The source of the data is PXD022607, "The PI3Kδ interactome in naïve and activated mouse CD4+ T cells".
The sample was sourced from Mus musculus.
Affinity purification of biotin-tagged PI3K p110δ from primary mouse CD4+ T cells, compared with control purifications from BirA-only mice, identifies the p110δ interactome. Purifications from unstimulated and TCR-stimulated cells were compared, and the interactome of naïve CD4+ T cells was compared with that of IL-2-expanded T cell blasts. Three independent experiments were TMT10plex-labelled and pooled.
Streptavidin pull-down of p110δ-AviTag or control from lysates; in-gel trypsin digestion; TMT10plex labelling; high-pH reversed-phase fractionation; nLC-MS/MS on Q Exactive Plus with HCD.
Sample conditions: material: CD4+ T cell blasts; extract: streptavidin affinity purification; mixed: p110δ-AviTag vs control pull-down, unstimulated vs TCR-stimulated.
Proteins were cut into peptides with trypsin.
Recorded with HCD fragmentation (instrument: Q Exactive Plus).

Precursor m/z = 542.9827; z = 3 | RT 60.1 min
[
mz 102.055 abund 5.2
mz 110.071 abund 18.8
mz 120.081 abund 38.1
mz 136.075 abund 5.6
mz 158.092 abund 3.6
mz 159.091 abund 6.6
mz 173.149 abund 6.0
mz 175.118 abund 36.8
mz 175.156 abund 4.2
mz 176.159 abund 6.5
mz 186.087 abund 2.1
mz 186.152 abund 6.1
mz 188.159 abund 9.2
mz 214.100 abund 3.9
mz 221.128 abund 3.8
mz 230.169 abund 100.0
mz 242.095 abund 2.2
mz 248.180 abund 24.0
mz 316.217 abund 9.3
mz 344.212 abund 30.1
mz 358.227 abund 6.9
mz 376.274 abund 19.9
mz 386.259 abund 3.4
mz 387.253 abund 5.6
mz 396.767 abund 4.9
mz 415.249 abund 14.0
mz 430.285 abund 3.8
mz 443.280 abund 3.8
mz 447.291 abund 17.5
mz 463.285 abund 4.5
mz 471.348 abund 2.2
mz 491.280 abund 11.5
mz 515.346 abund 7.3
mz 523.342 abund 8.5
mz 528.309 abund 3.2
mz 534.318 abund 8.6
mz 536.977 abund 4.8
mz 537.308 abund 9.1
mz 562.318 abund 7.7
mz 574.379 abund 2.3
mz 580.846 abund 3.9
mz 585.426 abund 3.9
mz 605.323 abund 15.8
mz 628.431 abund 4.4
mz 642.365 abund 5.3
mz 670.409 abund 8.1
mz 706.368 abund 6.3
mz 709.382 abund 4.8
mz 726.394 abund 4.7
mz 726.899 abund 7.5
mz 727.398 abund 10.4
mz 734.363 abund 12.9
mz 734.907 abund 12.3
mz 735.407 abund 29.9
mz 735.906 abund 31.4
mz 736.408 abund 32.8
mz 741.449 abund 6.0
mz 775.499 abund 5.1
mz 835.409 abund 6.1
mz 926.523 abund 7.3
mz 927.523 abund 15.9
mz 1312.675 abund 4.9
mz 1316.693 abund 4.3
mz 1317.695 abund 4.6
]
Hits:
1) [+229.1629]-NFNETFLK[+229.1629]R, probability 0.99
Monoisotopic mass: 1625.9295 Da; Mass error: -2.0 ppm; Intensity explained: 47%; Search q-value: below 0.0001; Species: Mus musculus; Measured neutral mass: 1625.926 Da
Identified fragments: 175.118 y1, 396.767 y4++, 447.291 y5++, 642.365 y8++, 344.212 b1, 491.280 b2, 605.323 b3, 734.363 b4, 835.409 b5, 158.092 y1-NH3, 515.346 y2-NH3, 628.431 y3-NH3, 775.499 y4-NH3, 316.217 a1, 463.285 a2, 706.368 a4, 536.977 prec-H2O+++, 537.308 prec-NH3+++, 102.055 imm. E, 120.081 imm. F, 230.169 cleaved tag